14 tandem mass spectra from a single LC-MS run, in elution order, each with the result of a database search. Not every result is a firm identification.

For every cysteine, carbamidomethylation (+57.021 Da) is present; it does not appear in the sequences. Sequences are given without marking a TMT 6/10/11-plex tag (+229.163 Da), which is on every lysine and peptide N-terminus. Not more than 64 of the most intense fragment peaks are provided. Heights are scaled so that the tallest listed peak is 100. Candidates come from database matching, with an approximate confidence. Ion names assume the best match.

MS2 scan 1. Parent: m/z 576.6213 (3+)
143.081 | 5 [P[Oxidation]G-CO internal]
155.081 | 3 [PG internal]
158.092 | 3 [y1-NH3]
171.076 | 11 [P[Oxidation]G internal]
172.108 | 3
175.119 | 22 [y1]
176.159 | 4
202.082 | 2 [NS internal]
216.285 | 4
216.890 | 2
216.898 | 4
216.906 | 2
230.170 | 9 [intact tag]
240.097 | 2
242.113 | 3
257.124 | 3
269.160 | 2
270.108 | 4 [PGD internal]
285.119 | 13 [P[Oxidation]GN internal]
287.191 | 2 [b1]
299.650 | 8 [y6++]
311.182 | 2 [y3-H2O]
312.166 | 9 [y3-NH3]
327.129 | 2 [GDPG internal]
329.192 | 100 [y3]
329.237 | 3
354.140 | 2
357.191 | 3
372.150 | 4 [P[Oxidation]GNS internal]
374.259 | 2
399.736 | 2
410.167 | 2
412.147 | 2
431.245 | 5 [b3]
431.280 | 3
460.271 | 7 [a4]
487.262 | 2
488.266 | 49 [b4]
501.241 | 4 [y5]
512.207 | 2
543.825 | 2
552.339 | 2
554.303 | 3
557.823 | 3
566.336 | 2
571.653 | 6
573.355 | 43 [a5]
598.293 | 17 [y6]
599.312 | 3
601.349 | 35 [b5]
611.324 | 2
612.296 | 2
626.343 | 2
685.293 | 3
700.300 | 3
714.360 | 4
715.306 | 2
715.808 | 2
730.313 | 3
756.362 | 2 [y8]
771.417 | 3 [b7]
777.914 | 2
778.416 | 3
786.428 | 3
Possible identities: {"GSGGIP[Oxidation]GNSGTPGDPGR": 0.75, "something unlisted": 0.25}

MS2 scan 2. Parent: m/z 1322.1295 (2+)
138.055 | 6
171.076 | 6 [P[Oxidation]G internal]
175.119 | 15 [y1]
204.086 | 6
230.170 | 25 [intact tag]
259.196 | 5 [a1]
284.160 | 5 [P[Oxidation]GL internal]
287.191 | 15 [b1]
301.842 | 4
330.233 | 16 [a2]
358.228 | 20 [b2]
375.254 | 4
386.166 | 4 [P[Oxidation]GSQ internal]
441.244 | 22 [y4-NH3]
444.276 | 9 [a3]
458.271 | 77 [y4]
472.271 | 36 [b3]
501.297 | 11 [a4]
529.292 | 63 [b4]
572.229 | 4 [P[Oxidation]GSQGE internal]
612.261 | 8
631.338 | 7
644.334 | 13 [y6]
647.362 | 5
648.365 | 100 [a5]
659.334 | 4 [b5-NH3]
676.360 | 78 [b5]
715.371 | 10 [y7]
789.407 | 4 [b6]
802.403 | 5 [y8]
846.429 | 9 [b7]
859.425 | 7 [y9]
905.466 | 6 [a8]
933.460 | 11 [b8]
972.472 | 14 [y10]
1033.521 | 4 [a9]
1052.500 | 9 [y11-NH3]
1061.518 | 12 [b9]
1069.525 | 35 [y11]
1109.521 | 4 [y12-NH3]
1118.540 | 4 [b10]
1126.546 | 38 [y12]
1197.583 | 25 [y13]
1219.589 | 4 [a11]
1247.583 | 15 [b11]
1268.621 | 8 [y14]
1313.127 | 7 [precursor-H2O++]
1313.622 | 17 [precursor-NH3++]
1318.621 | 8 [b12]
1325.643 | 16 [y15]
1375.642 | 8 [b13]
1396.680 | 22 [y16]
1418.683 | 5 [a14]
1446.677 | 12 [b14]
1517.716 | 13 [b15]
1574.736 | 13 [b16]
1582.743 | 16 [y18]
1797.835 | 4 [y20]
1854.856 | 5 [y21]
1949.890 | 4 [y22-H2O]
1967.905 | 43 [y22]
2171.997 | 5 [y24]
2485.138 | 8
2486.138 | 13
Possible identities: {"GANGFP[Oxidation]GSQGEAGAAGPP[Oxidation]GSAGEP[Oxidation]GLR": 0.75, "something unlisted": 0.25}

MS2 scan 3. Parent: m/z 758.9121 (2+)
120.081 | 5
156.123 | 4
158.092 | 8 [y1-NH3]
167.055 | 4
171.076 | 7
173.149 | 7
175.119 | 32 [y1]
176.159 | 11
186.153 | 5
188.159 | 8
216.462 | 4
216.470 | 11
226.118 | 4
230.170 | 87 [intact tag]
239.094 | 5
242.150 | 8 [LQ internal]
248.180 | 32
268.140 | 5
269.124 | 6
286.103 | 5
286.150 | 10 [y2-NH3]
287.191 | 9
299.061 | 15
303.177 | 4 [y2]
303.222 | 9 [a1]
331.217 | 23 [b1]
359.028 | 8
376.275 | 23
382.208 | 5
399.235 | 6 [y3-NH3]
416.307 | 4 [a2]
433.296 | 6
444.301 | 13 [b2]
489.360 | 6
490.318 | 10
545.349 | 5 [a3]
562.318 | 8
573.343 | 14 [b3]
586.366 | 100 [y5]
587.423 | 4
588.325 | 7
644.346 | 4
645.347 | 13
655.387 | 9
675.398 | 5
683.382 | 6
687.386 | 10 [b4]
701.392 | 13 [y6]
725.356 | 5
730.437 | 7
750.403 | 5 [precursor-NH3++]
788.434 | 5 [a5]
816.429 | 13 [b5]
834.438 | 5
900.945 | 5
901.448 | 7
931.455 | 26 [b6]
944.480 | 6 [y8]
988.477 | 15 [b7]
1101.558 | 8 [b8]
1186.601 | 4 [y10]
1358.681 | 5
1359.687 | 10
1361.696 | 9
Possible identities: {"TLENEN[Deamidated]GILQR": 0.99}
Bond coverage: 10 of 10 | Order taken from the database: none

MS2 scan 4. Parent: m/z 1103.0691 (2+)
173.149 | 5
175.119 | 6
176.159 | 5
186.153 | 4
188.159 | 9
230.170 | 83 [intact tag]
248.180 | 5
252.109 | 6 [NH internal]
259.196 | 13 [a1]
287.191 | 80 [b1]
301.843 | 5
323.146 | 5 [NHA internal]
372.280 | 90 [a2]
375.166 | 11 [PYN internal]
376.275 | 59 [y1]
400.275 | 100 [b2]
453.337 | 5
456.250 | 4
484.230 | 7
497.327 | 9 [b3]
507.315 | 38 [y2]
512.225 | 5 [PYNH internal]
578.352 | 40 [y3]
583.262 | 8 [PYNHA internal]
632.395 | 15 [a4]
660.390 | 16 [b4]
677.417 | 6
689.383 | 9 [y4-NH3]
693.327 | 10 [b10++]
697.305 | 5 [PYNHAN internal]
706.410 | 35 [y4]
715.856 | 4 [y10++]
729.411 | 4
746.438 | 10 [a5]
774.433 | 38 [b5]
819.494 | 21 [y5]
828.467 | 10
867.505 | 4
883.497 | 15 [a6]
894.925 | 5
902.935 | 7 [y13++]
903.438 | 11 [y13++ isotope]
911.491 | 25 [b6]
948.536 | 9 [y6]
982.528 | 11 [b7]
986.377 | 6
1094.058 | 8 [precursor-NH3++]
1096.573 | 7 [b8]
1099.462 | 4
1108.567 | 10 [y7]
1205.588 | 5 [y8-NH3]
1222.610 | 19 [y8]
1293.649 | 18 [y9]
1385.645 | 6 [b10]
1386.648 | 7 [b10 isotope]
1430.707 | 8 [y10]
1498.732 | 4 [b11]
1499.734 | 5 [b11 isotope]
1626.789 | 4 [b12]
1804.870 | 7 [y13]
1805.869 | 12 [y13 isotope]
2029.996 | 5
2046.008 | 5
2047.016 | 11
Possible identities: {"GLPYNHANCEIQAMK with an M+1 precursor": 0.99}
Bond coverage: 14 of 14 | Order taken from the database: none

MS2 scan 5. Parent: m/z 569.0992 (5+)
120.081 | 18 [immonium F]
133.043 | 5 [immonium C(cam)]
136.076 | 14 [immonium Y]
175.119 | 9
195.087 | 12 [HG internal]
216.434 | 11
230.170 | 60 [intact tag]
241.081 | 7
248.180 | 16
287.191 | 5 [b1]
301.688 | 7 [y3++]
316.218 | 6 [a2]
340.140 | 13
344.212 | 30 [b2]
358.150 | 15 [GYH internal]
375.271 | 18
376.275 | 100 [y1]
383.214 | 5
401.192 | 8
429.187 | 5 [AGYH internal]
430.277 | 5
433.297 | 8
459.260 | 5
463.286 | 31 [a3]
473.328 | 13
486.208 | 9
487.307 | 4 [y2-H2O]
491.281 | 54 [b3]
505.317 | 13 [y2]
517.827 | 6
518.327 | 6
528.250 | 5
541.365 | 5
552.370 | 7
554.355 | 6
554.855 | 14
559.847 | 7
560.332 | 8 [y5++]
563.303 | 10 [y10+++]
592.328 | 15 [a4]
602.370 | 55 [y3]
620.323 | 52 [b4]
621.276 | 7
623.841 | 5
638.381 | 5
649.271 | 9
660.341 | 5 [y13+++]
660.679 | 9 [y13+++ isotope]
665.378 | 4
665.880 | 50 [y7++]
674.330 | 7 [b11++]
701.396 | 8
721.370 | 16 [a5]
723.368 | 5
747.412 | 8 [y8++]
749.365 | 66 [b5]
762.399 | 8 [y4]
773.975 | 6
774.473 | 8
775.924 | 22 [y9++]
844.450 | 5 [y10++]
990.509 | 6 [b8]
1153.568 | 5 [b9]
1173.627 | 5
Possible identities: {"GGFEEIAGYHGYPNKCPEK with an M+1 precursor": 0.99}
Bond coverage: 16 of 18 | Order taken from the database: A7-G8, P13-N14

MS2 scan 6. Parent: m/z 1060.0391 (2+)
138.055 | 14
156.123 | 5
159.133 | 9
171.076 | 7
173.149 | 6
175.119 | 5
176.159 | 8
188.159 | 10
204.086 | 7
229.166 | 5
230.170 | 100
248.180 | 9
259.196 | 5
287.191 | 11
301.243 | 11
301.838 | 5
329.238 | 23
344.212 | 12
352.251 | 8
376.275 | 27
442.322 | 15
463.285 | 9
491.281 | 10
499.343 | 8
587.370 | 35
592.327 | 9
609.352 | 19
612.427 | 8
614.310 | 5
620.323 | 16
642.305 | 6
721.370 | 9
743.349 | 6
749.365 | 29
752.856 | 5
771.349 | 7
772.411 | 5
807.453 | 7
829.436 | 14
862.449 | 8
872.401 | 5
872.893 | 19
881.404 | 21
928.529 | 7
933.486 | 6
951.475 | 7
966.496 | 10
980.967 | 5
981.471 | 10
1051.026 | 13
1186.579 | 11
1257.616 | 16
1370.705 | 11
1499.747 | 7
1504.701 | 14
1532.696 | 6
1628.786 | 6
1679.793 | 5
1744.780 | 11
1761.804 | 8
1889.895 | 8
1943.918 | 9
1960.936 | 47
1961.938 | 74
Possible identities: unknown

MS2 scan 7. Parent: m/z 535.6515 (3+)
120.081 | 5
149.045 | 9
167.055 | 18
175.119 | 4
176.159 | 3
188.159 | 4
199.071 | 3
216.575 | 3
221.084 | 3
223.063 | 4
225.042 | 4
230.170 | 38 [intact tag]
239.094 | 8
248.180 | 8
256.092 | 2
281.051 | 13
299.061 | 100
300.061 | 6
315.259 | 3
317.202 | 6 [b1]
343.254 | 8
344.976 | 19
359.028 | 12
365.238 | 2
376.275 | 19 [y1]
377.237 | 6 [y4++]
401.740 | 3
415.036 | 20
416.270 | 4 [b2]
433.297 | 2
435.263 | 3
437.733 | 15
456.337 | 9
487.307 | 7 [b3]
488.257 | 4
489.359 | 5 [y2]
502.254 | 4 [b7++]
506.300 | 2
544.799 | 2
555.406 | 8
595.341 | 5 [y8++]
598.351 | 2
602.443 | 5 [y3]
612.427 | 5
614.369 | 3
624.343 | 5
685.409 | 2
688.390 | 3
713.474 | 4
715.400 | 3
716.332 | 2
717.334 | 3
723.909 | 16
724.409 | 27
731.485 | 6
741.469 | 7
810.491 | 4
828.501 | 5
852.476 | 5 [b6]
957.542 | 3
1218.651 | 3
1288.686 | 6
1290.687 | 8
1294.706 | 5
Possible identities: {"SVAHIDELIK and a sodium ion in place of a proton (+21.982 Da), position not fixed by the fragments": 0.40, "something unlisted": 0.60}

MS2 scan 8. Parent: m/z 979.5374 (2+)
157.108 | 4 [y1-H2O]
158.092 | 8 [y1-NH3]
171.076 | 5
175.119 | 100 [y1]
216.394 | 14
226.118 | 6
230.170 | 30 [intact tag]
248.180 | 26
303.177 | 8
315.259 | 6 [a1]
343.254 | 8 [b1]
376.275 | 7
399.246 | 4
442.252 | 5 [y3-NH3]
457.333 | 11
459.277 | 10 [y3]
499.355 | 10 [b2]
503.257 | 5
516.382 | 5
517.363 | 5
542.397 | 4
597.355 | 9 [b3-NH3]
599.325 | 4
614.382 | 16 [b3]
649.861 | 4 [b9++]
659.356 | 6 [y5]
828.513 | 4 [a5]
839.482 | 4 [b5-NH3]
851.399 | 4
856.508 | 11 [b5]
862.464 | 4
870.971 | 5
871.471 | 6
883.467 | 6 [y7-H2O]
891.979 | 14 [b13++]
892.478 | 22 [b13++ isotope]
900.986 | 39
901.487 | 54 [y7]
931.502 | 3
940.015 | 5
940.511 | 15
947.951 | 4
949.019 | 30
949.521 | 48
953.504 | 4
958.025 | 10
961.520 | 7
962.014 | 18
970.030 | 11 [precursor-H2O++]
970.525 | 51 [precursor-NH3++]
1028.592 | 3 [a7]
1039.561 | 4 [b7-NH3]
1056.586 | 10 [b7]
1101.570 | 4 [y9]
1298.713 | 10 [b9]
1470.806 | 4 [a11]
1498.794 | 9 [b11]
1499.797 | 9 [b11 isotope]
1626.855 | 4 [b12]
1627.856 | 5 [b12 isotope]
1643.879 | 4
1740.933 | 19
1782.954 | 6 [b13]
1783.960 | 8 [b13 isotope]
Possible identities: {"IRDLEAELEAEQRR with an M+1 precursor": 0.99}
Bond coverage: 9 of 13 | Order taken from the database: L4-E5, A6-E7, L8-E9, A10-E11

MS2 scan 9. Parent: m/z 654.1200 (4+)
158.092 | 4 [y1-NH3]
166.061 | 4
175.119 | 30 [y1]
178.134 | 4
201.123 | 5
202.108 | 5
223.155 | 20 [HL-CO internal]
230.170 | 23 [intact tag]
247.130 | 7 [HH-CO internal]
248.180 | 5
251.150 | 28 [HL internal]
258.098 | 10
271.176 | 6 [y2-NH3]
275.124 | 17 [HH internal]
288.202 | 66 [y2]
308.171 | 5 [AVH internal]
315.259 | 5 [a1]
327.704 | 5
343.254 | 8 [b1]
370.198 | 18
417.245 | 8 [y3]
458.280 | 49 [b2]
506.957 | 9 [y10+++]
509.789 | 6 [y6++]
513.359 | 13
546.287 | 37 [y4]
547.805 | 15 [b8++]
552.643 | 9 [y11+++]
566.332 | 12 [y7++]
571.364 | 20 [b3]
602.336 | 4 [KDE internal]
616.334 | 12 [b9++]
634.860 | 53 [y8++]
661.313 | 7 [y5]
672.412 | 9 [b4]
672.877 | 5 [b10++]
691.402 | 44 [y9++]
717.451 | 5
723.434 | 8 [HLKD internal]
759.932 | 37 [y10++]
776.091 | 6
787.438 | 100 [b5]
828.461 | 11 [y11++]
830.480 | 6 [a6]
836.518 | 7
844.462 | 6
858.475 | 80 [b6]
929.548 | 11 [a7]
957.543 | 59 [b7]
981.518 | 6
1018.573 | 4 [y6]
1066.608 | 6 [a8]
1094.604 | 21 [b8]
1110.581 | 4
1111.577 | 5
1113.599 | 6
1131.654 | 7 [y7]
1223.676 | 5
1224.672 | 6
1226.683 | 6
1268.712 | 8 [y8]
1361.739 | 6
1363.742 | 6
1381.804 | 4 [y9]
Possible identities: {"LDITDAVHHLHLKDEEIR with an M+1 precursor": 0.99}
Bond coverage: 17 of 17 | Order taken from the database: none

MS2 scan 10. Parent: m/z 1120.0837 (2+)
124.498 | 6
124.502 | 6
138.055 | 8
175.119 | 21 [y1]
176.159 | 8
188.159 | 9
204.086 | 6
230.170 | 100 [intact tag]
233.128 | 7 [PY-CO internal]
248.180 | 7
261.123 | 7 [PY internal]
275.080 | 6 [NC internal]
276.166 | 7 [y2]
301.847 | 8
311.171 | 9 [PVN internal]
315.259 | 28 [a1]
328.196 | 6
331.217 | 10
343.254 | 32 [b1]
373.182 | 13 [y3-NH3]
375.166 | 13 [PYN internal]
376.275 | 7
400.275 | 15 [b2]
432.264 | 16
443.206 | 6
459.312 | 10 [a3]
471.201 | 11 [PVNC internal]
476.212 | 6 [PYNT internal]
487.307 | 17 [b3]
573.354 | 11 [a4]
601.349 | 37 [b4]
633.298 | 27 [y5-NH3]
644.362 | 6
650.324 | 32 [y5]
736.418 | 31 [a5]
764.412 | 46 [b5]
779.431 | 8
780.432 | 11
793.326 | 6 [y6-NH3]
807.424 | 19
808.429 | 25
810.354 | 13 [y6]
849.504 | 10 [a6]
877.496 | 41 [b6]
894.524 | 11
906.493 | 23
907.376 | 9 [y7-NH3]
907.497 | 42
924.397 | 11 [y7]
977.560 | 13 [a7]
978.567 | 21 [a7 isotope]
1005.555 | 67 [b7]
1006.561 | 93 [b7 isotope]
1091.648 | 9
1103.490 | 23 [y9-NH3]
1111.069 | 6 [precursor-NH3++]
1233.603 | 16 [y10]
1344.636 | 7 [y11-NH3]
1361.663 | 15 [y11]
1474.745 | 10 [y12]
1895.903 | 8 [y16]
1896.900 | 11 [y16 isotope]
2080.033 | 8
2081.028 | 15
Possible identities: {"LGSNYLQLPVNCPYNTR with an M+1 precursor": 0.99}
Bond coverage: 12 of 16 | Order taken from the database: L8-V10, P13-N15

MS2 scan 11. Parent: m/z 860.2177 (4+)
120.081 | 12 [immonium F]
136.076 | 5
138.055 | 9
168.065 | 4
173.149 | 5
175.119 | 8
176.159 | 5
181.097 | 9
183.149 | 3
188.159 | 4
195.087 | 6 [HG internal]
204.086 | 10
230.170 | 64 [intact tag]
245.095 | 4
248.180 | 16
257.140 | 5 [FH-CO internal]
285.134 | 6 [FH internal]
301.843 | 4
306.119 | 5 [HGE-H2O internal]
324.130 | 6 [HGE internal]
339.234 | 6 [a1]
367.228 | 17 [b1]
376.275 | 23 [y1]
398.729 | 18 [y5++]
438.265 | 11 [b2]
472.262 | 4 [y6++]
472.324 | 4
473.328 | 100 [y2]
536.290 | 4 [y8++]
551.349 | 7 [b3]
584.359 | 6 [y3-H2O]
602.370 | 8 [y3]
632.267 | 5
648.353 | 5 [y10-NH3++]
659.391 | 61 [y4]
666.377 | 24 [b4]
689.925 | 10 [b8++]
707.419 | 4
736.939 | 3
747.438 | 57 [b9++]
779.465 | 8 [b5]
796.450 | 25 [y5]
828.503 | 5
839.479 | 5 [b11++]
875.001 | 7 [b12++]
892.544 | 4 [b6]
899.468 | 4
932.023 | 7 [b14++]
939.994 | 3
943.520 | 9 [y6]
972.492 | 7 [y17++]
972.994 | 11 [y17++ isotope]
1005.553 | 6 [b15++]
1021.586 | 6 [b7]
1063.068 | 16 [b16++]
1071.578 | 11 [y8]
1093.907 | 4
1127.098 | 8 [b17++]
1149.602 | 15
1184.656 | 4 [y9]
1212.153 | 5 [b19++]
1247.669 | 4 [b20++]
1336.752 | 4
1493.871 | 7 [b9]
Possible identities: {"HALDLLEKDPSAGGFN[Deamidated]QLGAFHGEPK with an M+1 precursor": 0.90}
Bond coverage: 23 of 25 | Order taken from the database: P10-S11

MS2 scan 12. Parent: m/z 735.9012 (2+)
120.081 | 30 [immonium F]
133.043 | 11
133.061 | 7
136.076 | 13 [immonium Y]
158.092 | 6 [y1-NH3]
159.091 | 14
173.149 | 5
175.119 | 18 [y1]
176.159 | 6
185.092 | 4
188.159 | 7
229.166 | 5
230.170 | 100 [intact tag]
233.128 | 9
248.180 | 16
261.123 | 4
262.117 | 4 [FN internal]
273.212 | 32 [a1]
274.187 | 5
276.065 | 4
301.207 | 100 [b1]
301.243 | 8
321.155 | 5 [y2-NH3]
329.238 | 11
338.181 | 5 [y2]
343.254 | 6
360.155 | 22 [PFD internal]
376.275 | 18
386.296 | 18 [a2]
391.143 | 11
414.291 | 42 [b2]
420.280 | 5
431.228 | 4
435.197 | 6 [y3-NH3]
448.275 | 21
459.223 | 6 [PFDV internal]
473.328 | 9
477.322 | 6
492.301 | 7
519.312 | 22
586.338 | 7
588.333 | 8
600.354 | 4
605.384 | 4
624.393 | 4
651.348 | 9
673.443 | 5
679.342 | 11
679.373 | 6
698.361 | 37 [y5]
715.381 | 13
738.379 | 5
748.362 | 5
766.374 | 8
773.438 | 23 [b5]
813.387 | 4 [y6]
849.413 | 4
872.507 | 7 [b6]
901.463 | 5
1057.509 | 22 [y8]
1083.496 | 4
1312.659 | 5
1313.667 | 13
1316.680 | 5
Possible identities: {"AIPFDVFNYR": 0.99}
Bond coverage: 7 of 9 | Specificity: one end was not made by the enzyme | Order taken from the database: P3-F4, F7-N8

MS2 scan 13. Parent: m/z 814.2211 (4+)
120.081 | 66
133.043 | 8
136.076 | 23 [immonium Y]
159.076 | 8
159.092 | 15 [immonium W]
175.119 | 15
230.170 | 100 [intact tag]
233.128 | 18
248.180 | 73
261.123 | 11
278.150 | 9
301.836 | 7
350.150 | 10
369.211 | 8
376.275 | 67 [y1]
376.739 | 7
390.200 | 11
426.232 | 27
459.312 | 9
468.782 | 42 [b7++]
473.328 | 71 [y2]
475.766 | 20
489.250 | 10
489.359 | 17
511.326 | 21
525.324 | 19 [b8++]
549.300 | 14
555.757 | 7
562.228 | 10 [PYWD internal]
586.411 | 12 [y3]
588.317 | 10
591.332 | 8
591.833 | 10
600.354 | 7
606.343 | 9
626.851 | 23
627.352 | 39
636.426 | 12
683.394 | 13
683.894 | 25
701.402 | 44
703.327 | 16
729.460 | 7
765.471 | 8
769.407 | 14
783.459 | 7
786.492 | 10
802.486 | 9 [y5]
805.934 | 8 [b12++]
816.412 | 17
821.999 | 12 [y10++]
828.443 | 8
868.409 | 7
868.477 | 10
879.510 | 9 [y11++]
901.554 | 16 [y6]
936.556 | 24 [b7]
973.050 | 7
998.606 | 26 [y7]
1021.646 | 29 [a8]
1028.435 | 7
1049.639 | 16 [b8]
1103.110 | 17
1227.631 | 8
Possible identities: {"RHGSLVGIPYWDWTKPVSELPK with an M+1 precursor": 0.90}
Bond coverage: 10 of 21 | Order taken from the database: R1-G7, P9-W11, W13-K15, S18-E19

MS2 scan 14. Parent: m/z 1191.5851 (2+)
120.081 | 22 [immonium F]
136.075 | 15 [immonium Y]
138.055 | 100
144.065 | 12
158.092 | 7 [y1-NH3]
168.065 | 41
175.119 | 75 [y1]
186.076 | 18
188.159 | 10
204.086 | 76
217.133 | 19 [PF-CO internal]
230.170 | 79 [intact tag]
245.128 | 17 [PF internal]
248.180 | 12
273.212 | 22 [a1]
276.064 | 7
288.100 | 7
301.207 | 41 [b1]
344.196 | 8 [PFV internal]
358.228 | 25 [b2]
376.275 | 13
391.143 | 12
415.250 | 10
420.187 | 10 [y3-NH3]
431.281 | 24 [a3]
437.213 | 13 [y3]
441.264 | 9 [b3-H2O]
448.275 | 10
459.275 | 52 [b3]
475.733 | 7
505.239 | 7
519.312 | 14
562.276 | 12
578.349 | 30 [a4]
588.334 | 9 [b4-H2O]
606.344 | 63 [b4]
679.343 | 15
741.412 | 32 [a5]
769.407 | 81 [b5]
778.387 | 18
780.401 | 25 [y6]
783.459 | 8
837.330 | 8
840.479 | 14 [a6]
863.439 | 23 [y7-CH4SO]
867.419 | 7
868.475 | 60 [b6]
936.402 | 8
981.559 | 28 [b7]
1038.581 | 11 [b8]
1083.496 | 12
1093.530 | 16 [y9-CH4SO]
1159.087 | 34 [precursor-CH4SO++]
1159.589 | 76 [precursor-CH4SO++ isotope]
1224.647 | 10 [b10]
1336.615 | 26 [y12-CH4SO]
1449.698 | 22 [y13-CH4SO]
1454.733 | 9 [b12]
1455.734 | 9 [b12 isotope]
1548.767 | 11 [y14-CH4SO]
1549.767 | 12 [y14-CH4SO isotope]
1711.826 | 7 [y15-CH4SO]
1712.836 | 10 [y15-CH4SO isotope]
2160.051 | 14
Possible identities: {"AGTFYVLGGETEM[Oxidation]PFVFDR with an M+1 precursor": 0.98}
Bond coverage: 13 of 18 | Order taken from the database: G9-E10, T11-E12, P14-V16, F17-D18

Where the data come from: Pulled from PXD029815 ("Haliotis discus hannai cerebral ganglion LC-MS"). Sample: Haliotis discus hannai. Sample conditions: run type: fraction series; material: cerebral ganglion; time of day: 00:00 (group D) and 12:00 (group L) mixed in TMT set. Peptides were produced with trypsin as the protease. Mass spectrometer: LTQ FT. Fragmentation method: HCD.